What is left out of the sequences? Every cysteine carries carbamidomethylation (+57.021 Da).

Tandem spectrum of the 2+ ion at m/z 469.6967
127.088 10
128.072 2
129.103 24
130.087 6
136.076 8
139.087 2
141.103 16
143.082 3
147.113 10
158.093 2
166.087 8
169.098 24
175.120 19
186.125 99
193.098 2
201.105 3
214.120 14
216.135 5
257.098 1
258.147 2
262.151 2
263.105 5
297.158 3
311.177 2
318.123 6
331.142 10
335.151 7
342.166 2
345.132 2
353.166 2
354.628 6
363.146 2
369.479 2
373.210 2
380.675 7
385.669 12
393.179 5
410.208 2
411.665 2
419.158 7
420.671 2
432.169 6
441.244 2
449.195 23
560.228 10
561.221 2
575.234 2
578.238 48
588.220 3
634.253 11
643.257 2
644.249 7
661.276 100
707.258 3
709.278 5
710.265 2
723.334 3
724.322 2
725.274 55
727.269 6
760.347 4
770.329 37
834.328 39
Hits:
* NVM[Oxidation]ENCR (0.99)
Modifications: oxidation on M3
Chemical formula: C34H59N13O14S2
Theoretical neutral mass: 937.3746 Da
Precursor error: +4.5 ppm
Intensity explained: 56%
Measured neutral mass: 937.379 Da
Peak annotations: y1-NH3 (158.093), y1 (175.120), a2 (186.125), b2 (214.120), b3-CH4SO (297.158), y2-NH3 (318.123), y2 (335.151), y5-NH3++ (354.628), y3-NH3 (432.169), y3 (449.195), y4-H2O (560.228), y4 (578.238), y5-CH4SO (661.276), y5-H2O (707.258), y5 (725.274), y6-CH4SO (760.347)

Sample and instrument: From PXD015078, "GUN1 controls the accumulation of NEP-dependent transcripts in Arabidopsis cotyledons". Taxon: Arabidopsis thaliana. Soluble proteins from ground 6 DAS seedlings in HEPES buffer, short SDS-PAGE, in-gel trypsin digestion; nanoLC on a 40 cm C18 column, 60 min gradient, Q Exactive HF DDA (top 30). The sample: strain: Col-0; genotype: wild type; material: seedlings (cotyledons); treatment: lincomycin; time: 6 days after sowing; extract: soluble protein fraction. Proteolytic enzyme: trypsin.